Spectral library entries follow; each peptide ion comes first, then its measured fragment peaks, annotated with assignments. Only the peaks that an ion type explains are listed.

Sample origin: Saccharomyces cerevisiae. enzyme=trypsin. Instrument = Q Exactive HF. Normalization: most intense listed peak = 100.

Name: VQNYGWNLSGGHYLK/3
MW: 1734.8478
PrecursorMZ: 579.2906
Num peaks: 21
129.102 75 y1-H2O
130.086 37 y1-NH3
136.076 100 immonium Y
147.113 52 y1
159.091 57 immonium W
173.128 19 internal-LS-CO
200.140 13 a2
201.123 15 internal-LS
211.107 27 b2-NH3
228.134 46 b2
250.118 31 internal-NY-CO
252.108 13 internal-GGH
260.197 15 y2
278.113 22 internal-NY
342.177 14 b3
358.150 13 internal-GWN
423.262 13 y3
674.362 30 y6
761.393 57 y7
874.481 19 y8
988.519 18 y9
Certainty: very high

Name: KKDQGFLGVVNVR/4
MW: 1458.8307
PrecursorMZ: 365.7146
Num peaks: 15
120.081 59 immonium F
129.102 43 b2(2+)
158.092 12 y1-NH3
175.119 54 y1
186.123 18 internal-VN-CO
214.118 14 internal-VN
233.165 11 internal-FL-CO
257.160 9 y2-NH3
261.159 6 internal-FL
274.187 20 y2
371.201 25 y3-NH3
388.229 100 y3
487.298 52 y4
704.369 6 b6
874.477 13 b8
Certainty: very high